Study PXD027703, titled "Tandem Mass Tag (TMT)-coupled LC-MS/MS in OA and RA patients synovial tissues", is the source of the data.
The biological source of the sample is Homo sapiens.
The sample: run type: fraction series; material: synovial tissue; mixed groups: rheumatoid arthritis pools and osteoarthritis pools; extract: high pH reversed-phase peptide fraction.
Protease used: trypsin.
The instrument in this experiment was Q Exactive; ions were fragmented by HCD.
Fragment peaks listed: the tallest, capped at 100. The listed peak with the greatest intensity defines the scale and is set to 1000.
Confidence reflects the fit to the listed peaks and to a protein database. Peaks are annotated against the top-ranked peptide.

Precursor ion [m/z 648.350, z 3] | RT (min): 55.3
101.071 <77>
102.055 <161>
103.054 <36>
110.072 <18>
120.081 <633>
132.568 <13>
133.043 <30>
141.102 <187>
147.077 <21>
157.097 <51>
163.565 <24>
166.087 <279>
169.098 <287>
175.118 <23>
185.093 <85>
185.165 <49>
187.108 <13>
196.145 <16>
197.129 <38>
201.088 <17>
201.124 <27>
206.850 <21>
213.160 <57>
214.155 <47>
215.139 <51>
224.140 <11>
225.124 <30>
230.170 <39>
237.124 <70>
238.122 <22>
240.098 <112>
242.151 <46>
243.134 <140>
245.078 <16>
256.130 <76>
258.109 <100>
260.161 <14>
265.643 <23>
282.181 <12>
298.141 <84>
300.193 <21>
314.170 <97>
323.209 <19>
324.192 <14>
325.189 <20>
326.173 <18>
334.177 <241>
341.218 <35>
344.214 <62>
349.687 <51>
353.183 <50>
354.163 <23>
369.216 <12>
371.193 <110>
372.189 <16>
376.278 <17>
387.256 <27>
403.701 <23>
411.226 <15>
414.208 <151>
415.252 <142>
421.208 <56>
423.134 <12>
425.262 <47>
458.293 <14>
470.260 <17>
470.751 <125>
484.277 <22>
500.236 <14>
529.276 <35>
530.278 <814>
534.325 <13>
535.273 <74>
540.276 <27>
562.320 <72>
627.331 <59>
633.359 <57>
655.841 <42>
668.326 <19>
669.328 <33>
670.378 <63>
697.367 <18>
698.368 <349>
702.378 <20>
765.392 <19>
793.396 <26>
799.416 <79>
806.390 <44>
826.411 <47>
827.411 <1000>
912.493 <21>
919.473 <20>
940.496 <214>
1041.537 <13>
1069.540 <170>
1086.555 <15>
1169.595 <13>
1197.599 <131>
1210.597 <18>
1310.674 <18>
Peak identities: 101.071 [Imm-Q], 102.055 [Imm-E], 120.081 [Imm-F], 141.102 [internal-PA-28], 157.097 [internal-SP-28], 166.087 [y1], 169.098 [internal-PA], 185.093 [internal-SP], 185.165 [internal-IV-28], 201.088 [internal-AE], 201.124 [internal-LS], 213.160 [internal-IV], 214.155 [internal-QI-28], 215.139 [internal-EL-28], 225.124 [internal-EL-18], 230.170 [whole tag], 237.124 [y2], 240.098 [internal-EQ-18], 242.151 [internal-QI], 243.134 [internal-EL], 256.130 [internal-SPA], 258.109 [internal-EQ], 282.181 [internal-VLS-18], 298.141 [internal-PAE], 300.193 [internal-VLS], 314.170 [internal-AEL], 334.177 [y3], 341.218 [internal-QIV], 344.214 [b1], 353.183 [internal-LEQ-18], 369.216 [internal-LSPA], 371.193 [internal-LEQ], 387.256 [a2], 411.226 [internal-PAEL], 415.252 [b2], 421.208 [y4], 470.260 [internal-EQIV], 484.277 [internal-LEQI], 500.236 [internal-ELEQ], 530.278 [b3], 627.331 [b4], 633.359 [y6], 668.326 [internal-PAELEQ], 670.378 [a5], 698.368 [b5], 799.416 [a6], 827.411 [b6], 940.496 [b7], 1041.537 [a8], 1069.540 [b8], 1169.595 [a9], 1197.599 [b9], 1310.674 [b10]
Best match: [TMT6plex]-NADPAELEQIVLSPAF
Posterior probability: 99%
Molecular formula: C85[13C]4H140N19[15N]O28; Monoisotopic mass: 1942.0250 Da; Explained intensity: 82%; Protein: Collagen alpha-3(VI) chain (COL6A3, P12111); Taxon: Homo sapiens; Residues whose order the peaks leave open: V11-L12